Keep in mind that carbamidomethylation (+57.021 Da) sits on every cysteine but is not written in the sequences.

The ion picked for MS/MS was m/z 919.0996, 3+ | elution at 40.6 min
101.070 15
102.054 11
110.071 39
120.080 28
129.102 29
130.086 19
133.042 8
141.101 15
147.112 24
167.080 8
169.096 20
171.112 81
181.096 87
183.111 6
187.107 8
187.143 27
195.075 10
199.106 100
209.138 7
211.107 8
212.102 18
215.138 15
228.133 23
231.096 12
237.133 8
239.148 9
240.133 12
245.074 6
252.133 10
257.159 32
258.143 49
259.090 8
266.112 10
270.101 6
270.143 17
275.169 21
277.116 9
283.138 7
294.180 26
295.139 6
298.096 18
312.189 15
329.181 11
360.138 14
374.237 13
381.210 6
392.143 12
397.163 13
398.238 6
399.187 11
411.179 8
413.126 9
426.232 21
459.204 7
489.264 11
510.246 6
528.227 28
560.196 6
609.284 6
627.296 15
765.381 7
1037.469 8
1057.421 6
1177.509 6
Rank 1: PTINPATEEVICHVQEGDFEDVQK
Probability: 0.90
Calculated mass: 2754.2807 Da
Precursor mass error: -1.3 ppm
From protein: Retinal dehydrogenase 1 (CLF_103565, G7Y9X8)
Residues: 28-51
Taxon: Clonorchis sinensis
Precursor neutral mass: 2754.277 Da
Order taken from the database: P1-T2, P5-E20
Peak identities:
101.070 15 Q immonium
102.054 11 E immonium
110.071 39 H immonium
120.080 28 F immonium
129.102 29 y1-H2O
130.086 19 y1-NH3
133.042 8 C(cam) immonium
141.101 15 internal PA-CO
147.112 24 y1
167.080 8 unknown
169.096 20 internal PA
171.112 81 a2
181.096 87 b2-H2O
183.111 6 unknown
187.107 8 unknown
187.143 27 internal TI-CO
195.075 10 unknown
199.106 100 b2
209.138 7 internal HV-CO
211.107 8 unknown
212.102 18 internal NP
215.138 15 internal TI
228.133 23 internal IN
231.096 12 internal TE
237.133 8 internal HV
239.148 9 unknown
240.133 12 unknown
245.074 6 internal ED
252.133 10 internal PAT-H2O
257.159 32 y2-H2O
258.143 49 y2-NH3
259.090 8 internal EE
266.112 10 unknown
270.101 6 internal CH-CO
270.143 17 internal PAT
275.169 21 y2
277.116 9 internal FE
283.138 7 internal NPA
294.180 26 b3-H2O
295.139 6 unknown
298.096 18 internal CH
312.189 15 b3
329.181 11 internal TIN
360.138 14 internal TEE
374.237 13 y3
381.210 6 unknown
392.143 12 internal DFE
397.163 13 internal CHV
398.238 6 a4
399.187 11 internal PATE
411.179 8 internal ICH
413.126 9 unknown
426.232 21 b4
459.204 7 internal TEEV
489.264 11 y4
510.246 6 internal VICH
528.227 28 internal PATEE
560.196 6 unknown
609.284 6 unknown
627.296 15 internal PATEEV
765.381 7 unknown
1037.469 8 unknown
1057.421 6 unknown
1177.509 6 unknown

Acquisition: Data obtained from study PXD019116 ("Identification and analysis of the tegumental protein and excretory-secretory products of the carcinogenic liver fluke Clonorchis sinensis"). The study's record names Rattus norvegicus and Clonorchis sinensis. Proteins in urea lysis buffer were acetone precipitated, reduced, alkylated and trypsin digested, then desalted on Strata X SPE. NanoLC (EASY-nLC 1000, C18) coupled to an LTQ Orbitrap Elite, data-dependent top-20 HCD. The digestion used trypsin. Data were collected on LTQ Orbitrap Elite.